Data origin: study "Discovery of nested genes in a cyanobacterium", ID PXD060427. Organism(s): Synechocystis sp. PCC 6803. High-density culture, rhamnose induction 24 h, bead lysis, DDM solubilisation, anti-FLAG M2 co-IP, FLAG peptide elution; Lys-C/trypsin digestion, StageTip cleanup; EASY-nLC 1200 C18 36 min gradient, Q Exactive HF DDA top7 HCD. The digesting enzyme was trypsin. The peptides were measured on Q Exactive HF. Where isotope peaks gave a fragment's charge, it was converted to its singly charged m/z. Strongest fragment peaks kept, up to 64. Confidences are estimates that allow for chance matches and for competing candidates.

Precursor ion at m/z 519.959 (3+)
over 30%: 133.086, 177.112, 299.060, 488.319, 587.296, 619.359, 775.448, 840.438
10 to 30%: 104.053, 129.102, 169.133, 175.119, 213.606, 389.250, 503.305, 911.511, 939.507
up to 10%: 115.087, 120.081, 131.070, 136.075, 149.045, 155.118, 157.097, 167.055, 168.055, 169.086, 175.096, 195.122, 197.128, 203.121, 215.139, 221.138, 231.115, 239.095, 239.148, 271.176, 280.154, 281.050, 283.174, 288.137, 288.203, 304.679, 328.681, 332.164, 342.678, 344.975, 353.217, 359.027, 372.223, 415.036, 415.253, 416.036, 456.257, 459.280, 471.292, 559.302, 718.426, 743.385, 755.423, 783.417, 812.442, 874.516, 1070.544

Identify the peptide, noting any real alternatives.
IREGMPVGVMVTLR - 99%

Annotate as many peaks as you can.
775.448 → y7
587.296 → b5
619.359 → y5
840.438 → b8
488.319 → y4
389.250 → y3
104.053 → imm. M
939.507 → b9
175.119 → y1
129.102 → int. VG-CO
911.511 → a9
169.133 → int. PV-CO
783.417 → b7
203.121 → int. VM-CO
559.302 → a5
755.423 → a7
718.426 → y6
874.516 → y8
231.115 → int. VM
372.223 → y3-NH3
812.442 → a8
288.137 → int. GVM
1070.544 → b10
157.097 → int. VG
353.217 → int. PVGV
271.176 → y2-NH3
288.203 → y2
215.139 → int. TL
332.164 → int. MVT
456.257 → b4
342.678 → b6++
197.128 → int. PV
471.292 → y4-NH3

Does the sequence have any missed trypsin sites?
1, located after R2.

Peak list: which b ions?
b4, b5, b6, b7, b8, b9 and b10.

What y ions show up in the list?
y1, y2, y3, y4, y5, y6, y7 and y8.

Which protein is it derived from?
Large ribosomal subunit protein uL5 (rplE, P73308), residues 80 to 93.